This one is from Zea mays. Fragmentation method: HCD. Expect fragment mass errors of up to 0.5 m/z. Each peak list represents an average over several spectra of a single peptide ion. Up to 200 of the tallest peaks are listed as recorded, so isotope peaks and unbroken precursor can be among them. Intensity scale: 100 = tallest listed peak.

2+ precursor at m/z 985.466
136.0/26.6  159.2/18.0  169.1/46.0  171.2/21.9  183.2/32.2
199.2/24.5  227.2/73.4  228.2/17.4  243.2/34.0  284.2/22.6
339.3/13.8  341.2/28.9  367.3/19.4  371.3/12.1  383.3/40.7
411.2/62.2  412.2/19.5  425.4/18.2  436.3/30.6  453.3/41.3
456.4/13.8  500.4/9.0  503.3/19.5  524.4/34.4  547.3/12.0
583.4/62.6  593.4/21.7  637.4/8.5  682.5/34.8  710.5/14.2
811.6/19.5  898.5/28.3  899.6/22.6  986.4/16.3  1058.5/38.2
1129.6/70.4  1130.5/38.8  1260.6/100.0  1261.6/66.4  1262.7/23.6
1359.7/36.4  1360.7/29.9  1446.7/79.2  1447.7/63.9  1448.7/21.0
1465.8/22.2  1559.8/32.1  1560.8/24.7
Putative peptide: APELLSVMAC[Carbamidomethyl]SEVFDSSK (confidence 99%)
Formula: C84H136N20O30S2; Theoretical neutral mass: 1968.9173 Da; Intensity explained: 63%; Backbone bonds with an ion: 12 of 17; Stretches of unproven order: A1-P2, E3-L4, D15-K18
Ion assignments:
y11 1260.6
y13 1446.7
y10 1129.6
y11 13C 1261.6
y13 13C 1447.7
y5 583.4
b4 411.2
b2 169.1
a4 383.3
y10 13C 1130.5
y9 1058.5
y12 1359.7
y6 682.5
b5 524.4
y14 1559.8
y4 436.3
y12 13C 1360.7
y8 898.5
y14 13C 1560.8
b6-H2O 593.4
y7 811.6
b4 13C 412.2
b7 710.5